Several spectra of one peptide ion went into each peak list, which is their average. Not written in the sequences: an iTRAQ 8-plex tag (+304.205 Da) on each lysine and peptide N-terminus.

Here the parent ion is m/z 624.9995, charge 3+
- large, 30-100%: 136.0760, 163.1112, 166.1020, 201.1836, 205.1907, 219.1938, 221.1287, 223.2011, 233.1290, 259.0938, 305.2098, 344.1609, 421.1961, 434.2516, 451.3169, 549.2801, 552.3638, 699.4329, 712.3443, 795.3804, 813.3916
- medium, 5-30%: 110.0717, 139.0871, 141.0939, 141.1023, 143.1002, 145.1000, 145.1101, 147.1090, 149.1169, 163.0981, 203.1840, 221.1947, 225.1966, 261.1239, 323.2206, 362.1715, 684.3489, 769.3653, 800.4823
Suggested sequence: EDYTPYTFTK
Match probability: 0.99
Modified residues: only the fixed ones | Formula: C73[13C]14H129N17[15N]2O26 | Calculated monoisotopic mass: 1871.9767 Da | Bonds covered: 8 of 9 | Protein's organism: Escherichia coli
Ions assigned:
b2 549.2801
y1 451.3169
imm(Y) 136.0760
y2 552.3638
b4 813.3916
int(PY-CO) 233.1290
b3 712.3443
b4-H2O 795.3804
b1 434.2516
int(YTP-H2O) 344.1609
cleaved tag 305.2098
y3 699.4329
int(PY) 261.1239
y4 800.4823
int(YTP) 362.1715
a3 684.3489

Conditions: Sample organism: Escherichia coli. MS2 fragmentation method: HCD.